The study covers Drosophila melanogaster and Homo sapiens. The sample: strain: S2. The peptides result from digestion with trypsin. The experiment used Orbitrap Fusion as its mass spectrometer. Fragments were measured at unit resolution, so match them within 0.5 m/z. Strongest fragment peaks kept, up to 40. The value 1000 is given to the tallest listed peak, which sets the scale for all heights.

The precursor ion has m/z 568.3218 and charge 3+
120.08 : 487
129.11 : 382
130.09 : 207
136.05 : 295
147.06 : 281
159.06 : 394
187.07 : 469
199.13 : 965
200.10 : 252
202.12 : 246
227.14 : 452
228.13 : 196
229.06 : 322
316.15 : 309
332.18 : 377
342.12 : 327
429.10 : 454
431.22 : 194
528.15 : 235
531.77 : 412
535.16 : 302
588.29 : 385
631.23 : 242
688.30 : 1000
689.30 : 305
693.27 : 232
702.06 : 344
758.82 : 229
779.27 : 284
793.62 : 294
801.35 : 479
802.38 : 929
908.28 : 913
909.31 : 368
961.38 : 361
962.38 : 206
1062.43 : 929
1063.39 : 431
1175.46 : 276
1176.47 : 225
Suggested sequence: VSNNLITC[Carbamidomethyl]LGSLVGKK
Probability: 99%
Competing matches: n/a
Chemical formula: C73H131N21O23S | Calculated mass: 1701.9447 Da | Mass error: -0.7 ppm | Share of listed intensity explained: 63% | From protein: Integrator complex subunit 1 (IntS1, Q9W1C5) | Protein positions: 1660-1675 | Precursor neutral mass: 1701.944 Da
Identified fragments: 147.06 -> y1; 332.18 -> y3; 431.22 -> y4; 631.23 -> y6; 316.15 -> y6++; 688.30 -> y7; 801.35 -> y8; 961.38 -> y9; 1062.43 -> y10; 531.77 -> y10++; 1175.46 -> y11; 588.29 -> y11++; 702.06 -> y13++; 758.82 -> y14++; 802.38 -> y15++; 535.16 -> y15+++; 187.07 -> b2; 528.15 -> b5; 779.27 -> b15++; 159.06 -> a2; 693.27 -> y13-NH3++ or y13-H2O++; 793.62 -> y15-H2O++ or y15-NH3++; 689.30 -> y7 isotope; 962.38 -> y9 isotope; 1063.39 -> y10 isotope; 1176.47 -> y11 isotope